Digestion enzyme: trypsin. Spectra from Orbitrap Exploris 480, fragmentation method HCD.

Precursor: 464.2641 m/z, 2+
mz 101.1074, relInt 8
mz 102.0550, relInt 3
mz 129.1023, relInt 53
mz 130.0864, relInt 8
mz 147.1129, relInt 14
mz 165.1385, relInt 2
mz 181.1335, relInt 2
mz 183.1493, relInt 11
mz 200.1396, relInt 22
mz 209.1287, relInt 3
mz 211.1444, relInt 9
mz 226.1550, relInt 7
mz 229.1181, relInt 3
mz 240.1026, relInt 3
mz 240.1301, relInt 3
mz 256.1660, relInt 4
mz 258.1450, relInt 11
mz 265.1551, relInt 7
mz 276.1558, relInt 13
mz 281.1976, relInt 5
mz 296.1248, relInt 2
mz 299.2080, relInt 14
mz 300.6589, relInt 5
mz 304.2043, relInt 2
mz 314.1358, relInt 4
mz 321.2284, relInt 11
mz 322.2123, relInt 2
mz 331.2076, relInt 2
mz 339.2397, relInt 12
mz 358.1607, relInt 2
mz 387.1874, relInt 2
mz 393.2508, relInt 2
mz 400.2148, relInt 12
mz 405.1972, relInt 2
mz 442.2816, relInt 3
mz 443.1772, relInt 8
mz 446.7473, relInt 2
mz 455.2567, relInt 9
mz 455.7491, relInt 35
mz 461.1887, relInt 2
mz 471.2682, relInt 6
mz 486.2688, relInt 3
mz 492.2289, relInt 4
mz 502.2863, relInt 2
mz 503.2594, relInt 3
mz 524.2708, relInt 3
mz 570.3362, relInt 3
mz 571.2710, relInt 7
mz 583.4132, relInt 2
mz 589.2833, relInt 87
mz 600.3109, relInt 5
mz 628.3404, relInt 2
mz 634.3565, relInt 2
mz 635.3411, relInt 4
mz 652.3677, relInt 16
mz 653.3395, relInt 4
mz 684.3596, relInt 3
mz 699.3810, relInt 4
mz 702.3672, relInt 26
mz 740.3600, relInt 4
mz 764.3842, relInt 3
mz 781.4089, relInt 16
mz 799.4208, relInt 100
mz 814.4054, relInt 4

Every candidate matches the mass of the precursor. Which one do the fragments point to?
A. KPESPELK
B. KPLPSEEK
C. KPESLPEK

Option B. Matches among the b and y ions: 6 for A, 12 for B and 8 for C.

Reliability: 99%
Ion assignments: a1 101.1074; immonium E 102.0550; y1-H2O 129.1023; y1-NH3 130.0864; y1 147.1129; PL-CO internal 183.1493; b2-NH3 209.1287; PL internal 211.1444; b2 226.1550; y2-H2O 258.1450; y2 276.1558; PSE-H2O internal 296.1248; PSE internal 314.1358; b3-H2O 321.2284; b3-NH3 322.2123; b3 339.2397; y3-H2O 387.1874; y7++ 400.2148; y3 405.1972; PSEE internal 443.1772; p-H2O++ 455.2567; p-NH3++ 455.7491; y4 492.2289; PLPSE internal 524.2708; y5-H2O 571.2710; y5 589.2833; b6-H2O 634.3565; b6-NH3 635.3411; b6 652.3677; y6-H2O 684.3596; y6 702.3672; b7-NH3 764.3842; b7 781.4089; y7 799.4208